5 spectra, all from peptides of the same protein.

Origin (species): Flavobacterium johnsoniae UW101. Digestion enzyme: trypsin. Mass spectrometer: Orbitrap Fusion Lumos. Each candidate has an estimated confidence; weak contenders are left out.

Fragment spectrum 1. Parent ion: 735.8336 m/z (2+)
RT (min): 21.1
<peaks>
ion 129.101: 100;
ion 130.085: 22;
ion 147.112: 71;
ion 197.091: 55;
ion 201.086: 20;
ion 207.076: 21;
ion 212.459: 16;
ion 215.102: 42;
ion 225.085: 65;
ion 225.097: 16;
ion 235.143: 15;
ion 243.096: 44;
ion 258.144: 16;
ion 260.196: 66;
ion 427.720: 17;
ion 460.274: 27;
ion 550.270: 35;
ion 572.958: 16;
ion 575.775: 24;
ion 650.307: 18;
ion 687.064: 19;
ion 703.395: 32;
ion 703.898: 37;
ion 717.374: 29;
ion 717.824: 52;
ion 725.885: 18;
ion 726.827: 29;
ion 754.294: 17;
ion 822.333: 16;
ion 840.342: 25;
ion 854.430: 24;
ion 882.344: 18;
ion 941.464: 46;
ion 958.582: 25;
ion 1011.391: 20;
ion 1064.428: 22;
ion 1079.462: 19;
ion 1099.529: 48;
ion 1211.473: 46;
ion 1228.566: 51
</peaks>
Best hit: (+42.01)-EAEGTSHQEAELK [highly likely]
Peak annotations:
* 129.101 = y1-18
* 130.085 = y1-17
* 147.112 = y1
* 201.086 = internal-AE
* 215.102 = a2
* 225.085 = b2-18
* 225.097 = internal-SH
* 243.096 = b2
* 260.196 = y2
* 427.720 = y7(2+)
* 460.274 = y4
* 550.270 = y10(2+)
* 650.307 = y12(2+)
* 717.374 = y6
* 726.827 = prec-18(2+)
* 754.294 = b7
* 854.430 = y7
* 882.344 = b8
* 941.464 = y8
* 1011.391 = b9
* 1064.428 = b10-18
* 1099.529 = y10
* 1211.473 = b11
* 1228.566 = y11

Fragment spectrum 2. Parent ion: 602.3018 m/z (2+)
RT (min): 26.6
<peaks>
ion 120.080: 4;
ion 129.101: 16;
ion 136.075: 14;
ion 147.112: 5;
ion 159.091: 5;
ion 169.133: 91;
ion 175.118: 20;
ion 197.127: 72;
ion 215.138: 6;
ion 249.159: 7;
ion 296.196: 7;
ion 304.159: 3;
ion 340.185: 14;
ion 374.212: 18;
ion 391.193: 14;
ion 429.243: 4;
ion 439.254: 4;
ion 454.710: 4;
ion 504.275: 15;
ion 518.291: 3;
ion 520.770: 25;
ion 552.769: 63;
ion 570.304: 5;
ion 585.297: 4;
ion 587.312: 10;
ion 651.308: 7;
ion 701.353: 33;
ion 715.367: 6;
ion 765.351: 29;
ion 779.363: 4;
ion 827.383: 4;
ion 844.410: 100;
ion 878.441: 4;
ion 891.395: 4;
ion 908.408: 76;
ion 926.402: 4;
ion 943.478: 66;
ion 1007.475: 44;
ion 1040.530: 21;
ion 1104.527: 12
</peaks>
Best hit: VPVE(+14.02)NM(+15.99)LSER [highly likely]
Peak annotations:
* 169.133 = a2
* 175.118 = y1
* 197.127 = b2
* 296.196 = b3
* 304.159 = y2
* 340.185 = internal-PVE(+14.02)
* 391.193 = y3
* 439.254 = b4
* 454.710 = y7(2+)
* 504.275 = y4
* 520.770 = y9-64(2+)
* 552.769 = y9(2+)
* 570.304 = prec-64(2+)
* 587.312 = y5-64
* 651.308 = y5
* 701.353 = y6-64
* 765.351 = y6
* 844.410 = y7-64
* 908.408 = y7
* 943.478 = y8-64
* 1007.475 = y8
* 1040.530 = y9-64
* 1104.527 = y9

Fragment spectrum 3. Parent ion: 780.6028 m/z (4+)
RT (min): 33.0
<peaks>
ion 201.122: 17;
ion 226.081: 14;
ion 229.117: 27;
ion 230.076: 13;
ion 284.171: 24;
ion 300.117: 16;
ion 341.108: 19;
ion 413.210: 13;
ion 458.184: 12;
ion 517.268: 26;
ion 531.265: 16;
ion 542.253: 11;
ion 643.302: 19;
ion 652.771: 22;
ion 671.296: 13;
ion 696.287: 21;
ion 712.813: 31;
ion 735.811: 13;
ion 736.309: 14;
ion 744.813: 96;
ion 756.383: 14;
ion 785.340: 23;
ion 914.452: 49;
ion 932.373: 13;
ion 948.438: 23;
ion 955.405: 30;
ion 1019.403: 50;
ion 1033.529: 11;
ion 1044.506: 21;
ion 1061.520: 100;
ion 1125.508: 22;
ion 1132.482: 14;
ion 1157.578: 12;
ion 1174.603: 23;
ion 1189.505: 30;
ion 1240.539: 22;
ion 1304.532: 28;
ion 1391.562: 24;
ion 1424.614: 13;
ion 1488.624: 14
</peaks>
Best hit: IGDDKNITGFIVENDPSN(+0.98)GISM(+15.99)NEEEHK [almost certain]
Peak annotations:
* 201.122 = internal-IS
* 229.117 = internal-VE
* 230.076 = internal-ND
* 284.171 = y2
* 300.117 = internal-DPS
* 413.210 = y3
* 458.184 = internal-VEND
* 531.265 = b10(2+)
* 542.253 = y4
* 643.302 = b6
* 652.771 = y11(2+)
* 671.296 = y5
* 696.287 = y12(2+)
* 712.813 = y13-64(2+)
* 735.811 = y13-18(2+)
* 736.309 = y13-18(2+) iso1
* 744.813 = y13(2+)
* 756.383 = b7
* 785.340 = y6
* 914.452 = b9
* 932.373 = y7
* 955.405 = y8-64
* 1019.403 = y8
* 1033.529 = a10
* 1061.520 = b10
* 1125.508 = y10-64
* 1132.482 = y9
* 1157.578 = b11-17
* 1174.603 = b11
* 1189.505 = y10
* 1240.539 = y11-64
* 1304.532 = y11
* 1391.562 = y12
* 1424.614 = y13-64
* 1488.624 = y13

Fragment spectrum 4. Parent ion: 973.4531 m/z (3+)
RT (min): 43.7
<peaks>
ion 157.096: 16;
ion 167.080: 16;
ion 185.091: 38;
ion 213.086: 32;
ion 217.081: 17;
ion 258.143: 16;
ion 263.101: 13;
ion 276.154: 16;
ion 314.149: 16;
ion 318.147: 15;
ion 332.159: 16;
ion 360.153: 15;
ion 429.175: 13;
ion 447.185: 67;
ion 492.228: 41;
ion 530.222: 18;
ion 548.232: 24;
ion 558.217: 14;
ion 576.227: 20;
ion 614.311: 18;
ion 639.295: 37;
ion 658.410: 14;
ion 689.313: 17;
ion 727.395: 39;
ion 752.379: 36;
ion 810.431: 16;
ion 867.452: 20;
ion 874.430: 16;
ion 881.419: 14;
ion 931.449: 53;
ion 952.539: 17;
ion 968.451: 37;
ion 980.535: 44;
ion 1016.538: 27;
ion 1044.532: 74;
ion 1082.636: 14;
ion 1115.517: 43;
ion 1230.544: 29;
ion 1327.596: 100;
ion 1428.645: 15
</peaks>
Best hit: KVQEELM(+15.99)GIPSFDTPDFSELFSEEK [almost certain]
Peak annotations:
* 157.096 = internal-PS-28
* 167.080 = internal-PS-18
* 185.091 = internal-PS
* 213.086 = internal-PD
* 217.081 = internal-DT
* 258.143 = y2-18
* 263.101 = internal-FD
* 276.154 = y2
* 314.149 = internal-PSF-18
* 318.147 = internal-LM(+15.99)G
* 332.159 = internal-PSF
* 360.153 = internal-PDF
* 447.185 = internal-ELM(+15.99)G
* 492.228 = y4
* 548.232 = internal-PSFDT
* 576.227 = internal-PDFSE
* 614.311 = b5
* 639.295 = y5
* 689.313 = internal-PDFSEL
* 727.395 = b6
* 752.379 = y6
* 810.431 = b7-64
* 867.452 = b8-64
* 874.430 = b7
* 881.419 = y7
* 931.449 = b8
* 968.451 = y8
* 980.535 = b9-64
* 1016.538 = a9
* 1044.532 = b9
* 1115.517 = y9
* 1230.544 = y10
* 1327.596 = y11
* 1428.645 = y12

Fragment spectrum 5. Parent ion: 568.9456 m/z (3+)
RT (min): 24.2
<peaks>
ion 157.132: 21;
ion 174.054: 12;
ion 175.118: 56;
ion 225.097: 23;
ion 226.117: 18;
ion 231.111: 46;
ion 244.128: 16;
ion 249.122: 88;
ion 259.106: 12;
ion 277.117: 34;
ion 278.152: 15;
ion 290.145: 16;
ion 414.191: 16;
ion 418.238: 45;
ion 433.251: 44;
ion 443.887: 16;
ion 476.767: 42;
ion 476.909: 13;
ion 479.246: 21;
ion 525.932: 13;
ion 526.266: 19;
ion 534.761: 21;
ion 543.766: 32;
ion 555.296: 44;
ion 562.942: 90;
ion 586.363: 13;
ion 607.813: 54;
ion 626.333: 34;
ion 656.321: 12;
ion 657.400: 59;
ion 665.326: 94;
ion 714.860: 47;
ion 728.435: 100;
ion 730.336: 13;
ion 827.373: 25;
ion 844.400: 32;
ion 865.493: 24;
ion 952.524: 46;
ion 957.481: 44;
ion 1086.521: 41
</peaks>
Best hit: EFVDKELW(+31.99)AHKDR [highly likely]
Peak annotations:
* 175.118 = y1
* 244.128 = internal-DK
* 249.122 = a2
* 259.106 = b2-18
* 277.117 = b2
* 278.152 = y4(2+)
* 290.145 = y2
* 414.191 = y6-17(2+)
* 418.238 = y3
* 443.887 = y10(3+)
* 476.909 = y11(3+)
* 479.246 = y7(2+)
* 525.932 = y12(3+)
* 526.266 = y12(3+) iso1
* 534.761 = y8-18(2+)
* 543.766 = y8(2+)
* 555.296 = y4
* 562.942 = prec-18(3+)
* 607.813 = y9(2+)
* 626.333 = y5
* 656.321 = y10-18(2+)
* 665.326 = y10(2+)
* 714.860 = y11(2+)
* 730.336 = b6-18
* 827.373 = y6-17
* 844.400 = y6
* 957.481 = y7
* 1086.521 = y8

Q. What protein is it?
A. Acyl-CoA dehydrogenase domain protein (Fjoh_4756, A5FAM0).

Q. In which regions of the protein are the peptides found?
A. EFVDKELWAHKDR (44-56), IGDDKNITGFIVENDPSNGISMNEEEHK (201-228), VPVENMLSER (246-255), EAEGTSHQEAELK (341-353), KVQEELMGIPSFDTPDFSELFSEEK (440-464).

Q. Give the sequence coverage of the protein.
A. 89 of 601 residues; coverage 15%.